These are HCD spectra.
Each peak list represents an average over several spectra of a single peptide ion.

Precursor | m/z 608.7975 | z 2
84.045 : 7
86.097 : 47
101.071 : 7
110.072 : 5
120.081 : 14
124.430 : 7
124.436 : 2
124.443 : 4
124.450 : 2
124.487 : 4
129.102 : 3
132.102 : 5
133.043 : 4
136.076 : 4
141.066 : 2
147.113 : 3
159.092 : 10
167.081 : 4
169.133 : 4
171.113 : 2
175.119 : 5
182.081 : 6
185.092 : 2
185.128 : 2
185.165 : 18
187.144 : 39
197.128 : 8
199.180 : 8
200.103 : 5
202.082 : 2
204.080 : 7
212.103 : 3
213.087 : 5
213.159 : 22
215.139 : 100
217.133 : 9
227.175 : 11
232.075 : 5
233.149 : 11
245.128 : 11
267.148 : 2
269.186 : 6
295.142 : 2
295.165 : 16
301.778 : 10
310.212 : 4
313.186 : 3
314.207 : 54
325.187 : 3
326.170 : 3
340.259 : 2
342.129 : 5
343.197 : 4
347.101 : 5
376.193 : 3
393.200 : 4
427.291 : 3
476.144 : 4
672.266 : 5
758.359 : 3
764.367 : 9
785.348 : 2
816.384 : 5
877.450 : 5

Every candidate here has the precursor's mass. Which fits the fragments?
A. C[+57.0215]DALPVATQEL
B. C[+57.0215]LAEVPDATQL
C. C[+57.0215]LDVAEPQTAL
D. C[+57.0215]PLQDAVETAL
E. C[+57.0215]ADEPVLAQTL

Option E, C[+57.0215]ADEPVLAQTL. Count the b and y ions that match: 2 for A, 2 for B, 2 for C, 1 for D and 7 for E.

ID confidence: 99%
Interpreted peaks: 132.102 [y1], 233.149 [y2], 232.075 [b2], 347.101 [b3], 476.144 [b4], 672.266 [b6], 785.348 [b7], 215.139 [y2-H2O], 343.197 [y3-H2O], 133.043 [a1], 204.080 [a2], 310.212 [internal PVL], 313.186 [internal LAQ], 326.170 [internal EPV], 342.129 [internal DEP], 84.045 [Imm-E-H2O], 86.097 [Imm-L/I], 101.071 [Imm-Q]